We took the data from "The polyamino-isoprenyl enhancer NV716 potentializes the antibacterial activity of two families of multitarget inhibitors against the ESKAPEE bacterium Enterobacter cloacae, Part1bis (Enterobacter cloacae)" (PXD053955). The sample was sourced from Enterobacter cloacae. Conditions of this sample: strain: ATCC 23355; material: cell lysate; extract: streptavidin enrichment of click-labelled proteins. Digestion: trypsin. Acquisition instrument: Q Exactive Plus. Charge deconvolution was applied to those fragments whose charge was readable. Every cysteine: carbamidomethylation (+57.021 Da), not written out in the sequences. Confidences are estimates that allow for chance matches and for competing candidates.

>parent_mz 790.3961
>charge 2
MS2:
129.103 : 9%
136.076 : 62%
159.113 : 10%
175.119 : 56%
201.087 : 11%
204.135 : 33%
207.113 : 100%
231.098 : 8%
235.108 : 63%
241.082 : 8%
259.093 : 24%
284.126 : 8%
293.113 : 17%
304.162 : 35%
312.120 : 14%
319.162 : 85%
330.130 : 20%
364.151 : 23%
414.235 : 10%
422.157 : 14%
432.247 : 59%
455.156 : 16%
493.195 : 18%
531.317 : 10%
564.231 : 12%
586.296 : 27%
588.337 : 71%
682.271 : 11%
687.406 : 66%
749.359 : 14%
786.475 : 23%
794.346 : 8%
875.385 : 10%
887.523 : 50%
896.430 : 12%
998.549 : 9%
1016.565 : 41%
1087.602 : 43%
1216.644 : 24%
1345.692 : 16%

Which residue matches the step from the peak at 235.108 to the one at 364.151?
The peaks are 129.043 apart, matching glutamate (E) with residue mass 129.043.

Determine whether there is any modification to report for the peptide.
Yes, report deamidation on N13.

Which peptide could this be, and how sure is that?
AYEEAETVVGVIN[Deamidated]GK (prob. 99%)

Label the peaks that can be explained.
{"204.135": "y2", "319.162": "y3", "432.247": "y4", "531.317": "y5", "588.337": "y6", "687.406": "y7", "786.475": "y8", "887.523": "y9", "1016.565": "y10", "1087.602": "y11", "1216.644": "y12", "1345.692": "y13", "235.108": "b2", "364.151": "b3", "493.195": "b4", "564.231": "b5", "129.103": "y1-H2O", "414.235": "y4-H2O", "998.549": "y10-H2O", "875.385": "b8-H2O", "207.113": "a2", "201.087": "internal-EA", "231.098": "internal-ET", "241.082": "internal-EE-H2O", "259.093": "internal-EE", "293.113": "internal-YE", "312.120": "internal-EEA-H2O", "330.130": "internal-EEA", "422.157": "internal-YEE", "136.076": "imm Y"}

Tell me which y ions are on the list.
y2, y3, y4, y5, y6, y7, y8, y9, y10, y11, y12 and y13.